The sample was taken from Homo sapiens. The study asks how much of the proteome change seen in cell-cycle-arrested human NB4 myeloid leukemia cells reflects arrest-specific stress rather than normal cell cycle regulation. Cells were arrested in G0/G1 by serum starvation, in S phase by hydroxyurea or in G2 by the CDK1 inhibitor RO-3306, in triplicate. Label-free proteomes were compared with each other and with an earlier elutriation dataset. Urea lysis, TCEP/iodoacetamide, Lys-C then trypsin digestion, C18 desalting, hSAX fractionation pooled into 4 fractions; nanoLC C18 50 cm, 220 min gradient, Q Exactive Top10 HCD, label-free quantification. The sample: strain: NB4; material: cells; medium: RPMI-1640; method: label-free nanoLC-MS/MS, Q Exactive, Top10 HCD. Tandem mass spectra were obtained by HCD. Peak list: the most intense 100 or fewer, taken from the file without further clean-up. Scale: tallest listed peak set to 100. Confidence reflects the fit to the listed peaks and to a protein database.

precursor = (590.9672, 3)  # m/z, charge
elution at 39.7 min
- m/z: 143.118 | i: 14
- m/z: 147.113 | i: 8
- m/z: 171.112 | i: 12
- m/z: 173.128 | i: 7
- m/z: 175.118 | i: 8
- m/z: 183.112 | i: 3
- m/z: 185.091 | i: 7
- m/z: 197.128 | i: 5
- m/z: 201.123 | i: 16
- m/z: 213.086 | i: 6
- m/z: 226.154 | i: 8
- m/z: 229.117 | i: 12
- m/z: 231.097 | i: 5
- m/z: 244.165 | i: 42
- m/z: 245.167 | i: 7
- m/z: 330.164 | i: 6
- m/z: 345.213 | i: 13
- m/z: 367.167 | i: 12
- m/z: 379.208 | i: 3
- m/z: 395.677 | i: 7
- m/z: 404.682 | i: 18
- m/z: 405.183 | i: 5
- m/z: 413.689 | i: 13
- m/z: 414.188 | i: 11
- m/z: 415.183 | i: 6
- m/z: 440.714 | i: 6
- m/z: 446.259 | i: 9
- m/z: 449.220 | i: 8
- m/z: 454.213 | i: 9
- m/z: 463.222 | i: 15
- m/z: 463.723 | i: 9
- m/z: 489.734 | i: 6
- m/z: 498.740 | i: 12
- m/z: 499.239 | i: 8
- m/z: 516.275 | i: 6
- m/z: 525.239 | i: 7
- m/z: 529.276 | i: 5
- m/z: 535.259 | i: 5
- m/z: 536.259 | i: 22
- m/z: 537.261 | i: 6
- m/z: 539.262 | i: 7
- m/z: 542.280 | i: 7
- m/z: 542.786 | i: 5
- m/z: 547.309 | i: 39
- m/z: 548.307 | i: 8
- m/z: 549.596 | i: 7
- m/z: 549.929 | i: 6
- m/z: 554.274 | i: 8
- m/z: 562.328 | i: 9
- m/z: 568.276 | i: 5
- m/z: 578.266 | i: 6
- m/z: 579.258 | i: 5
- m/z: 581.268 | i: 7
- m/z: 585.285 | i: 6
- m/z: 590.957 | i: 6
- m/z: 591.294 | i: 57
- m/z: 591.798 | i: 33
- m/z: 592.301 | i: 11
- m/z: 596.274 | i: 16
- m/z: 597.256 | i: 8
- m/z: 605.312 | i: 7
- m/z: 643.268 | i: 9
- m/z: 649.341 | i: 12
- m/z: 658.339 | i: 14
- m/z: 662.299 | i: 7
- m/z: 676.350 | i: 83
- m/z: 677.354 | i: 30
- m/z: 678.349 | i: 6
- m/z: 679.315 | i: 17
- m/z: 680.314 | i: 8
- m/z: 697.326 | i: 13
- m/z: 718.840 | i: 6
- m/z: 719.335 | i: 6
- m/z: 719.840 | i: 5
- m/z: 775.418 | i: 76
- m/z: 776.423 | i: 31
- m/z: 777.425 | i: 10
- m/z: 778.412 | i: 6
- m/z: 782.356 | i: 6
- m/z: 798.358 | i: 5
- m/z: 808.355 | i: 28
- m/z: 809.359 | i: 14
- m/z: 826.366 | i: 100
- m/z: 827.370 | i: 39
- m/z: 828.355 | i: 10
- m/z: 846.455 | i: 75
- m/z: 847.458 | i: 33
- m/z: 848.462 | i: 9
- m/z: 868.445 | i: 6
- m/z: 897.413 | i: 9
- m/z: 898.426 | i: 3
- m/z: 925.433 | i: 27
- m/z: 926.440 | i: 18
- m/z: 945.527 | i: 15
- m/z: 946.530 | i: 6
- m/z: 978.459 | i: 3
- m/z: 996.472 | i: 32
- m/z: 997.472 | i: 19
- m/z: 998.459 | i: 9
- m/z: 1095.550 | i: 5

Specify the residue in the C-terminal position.
K (lysine).

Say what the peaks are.
147.11 y1 +K, 244.17 y2 +P, 345.21 y3 +T, 446.26 y4 +T, 547.31 y5 +T, 676.35 y6 +E, 775.42 y7 +V, 846.46 y8 +A, 945.53 y9 +V, 367.17 b3 +TQH, 525.24 b5 +GT, 596.27 b6 +A, 697.33 b7 +T, 826.37 b8 +E, 413.69 b8++, 925.43 b9 +V, 463.22 b9++, 996.47 b10 +A, 498.74 b10++, 1095.55 b11 +V, 226.15 y2-H2O, 658.34 y6-H2O, 330.16 y6-NH3++, 379.21 y7-H2O++, 529.28 y10-NH3++, 213.09 b2-NH3, 578.27 b6-H2O, 579.26 b6-NH3, 679.32 b7-H2O, 808.36 b8-H2O, 404.68 b8-H2O++, 454.21 b9-H2O++, 978.46 b10-H2O, 489.73 b10-H2O++, 539.26 b11-H2O++, 585.29 p-NH3+++, 143.12 internal VA-CO, 171.11 internal VA, 201.12 internal EV-CO, 229.12 internal EV, 231.10 internal TE, 245.17 y2 iso1, 405.18 b8-H2O++ iso1, 414.19 b8++ iso1, 463.72 b9++ iso1, 499.24 b10++ iso1, 548.31 y5 iso1, 677.35 y6 iso1, 680.31 b7-H2O iso1, 776.42 y7 iso1, 777.43 y7 iso2, 809.36 b8-H2O iso1, 827.37 b8 iso1, 847.46 y8 iso1, 848.46 y8 iso2, 926.44 b9 iso1, 946.53 y9 iso1, 997.47 b10 iso1

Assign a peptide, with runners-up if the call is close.
TQHGTATEVAVETTTPK (prob. 99%)

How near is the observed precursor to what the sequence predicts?
That is an error of +0.1 ppm, since the calculated m/z is 590.9671.

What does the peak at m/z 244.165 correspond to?
m/z 244.165: y2, the last 2 residues (PK), charge 1+.

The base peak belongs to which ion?
You are looking at b8 at m/z 826.366, which corresponds to the first 8 residues (TQHGTATE), charge 1+.

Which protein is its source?
Tyrosine-protein kinase BAZ1B (BAZ1B, Q9UIG0), residues 969 to 985.